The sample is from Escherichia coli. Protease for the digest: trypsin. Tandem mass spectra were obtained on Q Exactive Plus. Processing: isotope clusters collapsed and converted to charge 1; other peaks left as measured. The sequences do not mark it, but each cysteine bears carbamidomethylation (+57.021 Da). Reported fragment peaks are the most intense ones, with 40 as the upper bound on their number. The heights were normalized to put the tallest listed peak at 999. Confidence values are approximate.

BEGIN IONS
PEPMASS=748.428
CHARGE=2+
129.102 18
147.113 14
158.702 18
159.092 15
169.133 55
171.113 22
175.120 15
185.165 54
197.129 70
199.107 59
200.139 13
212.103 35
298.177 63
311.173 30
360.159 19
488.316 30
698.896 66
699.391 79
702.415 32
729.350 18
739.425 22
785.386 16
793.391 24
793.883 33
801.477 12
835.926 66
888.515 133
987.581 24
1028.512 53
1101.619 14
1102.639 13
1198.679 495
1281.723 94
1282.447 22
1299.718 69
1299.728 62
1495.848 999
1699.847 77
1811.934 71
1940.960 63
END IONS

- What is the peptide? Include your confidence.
  VPTPNVSVVDLTVR (99%)

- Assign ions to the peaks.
  169.133,a2
175.120,y1
197.129,b2
298.177,b3
311.173,internal PNV
488.316,y4
698.896,y13++
702.415,y6
739.425,precursor-H2O++
801.477,y7
888.515,y8
987.581,y9
1101.619,y10
1198.679,y11
1281.723,y12-H2O
1299.728,y12
1495.848,precursor

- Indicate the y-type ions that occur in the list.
  y1, y4, y6, y7, y8, y9, y10, y11, y12 and y13.

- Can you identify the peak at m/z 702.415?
  Ion y6 is the peak at m/z 702.415: the last 6 residues (VDLTVR), charge 1+.

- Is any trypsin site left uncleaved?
  No.

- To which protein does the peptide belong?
  Glyceraldehyde-3-phosphate dehydrogenase A (gapA, P0A9B4), residues 233 to 246.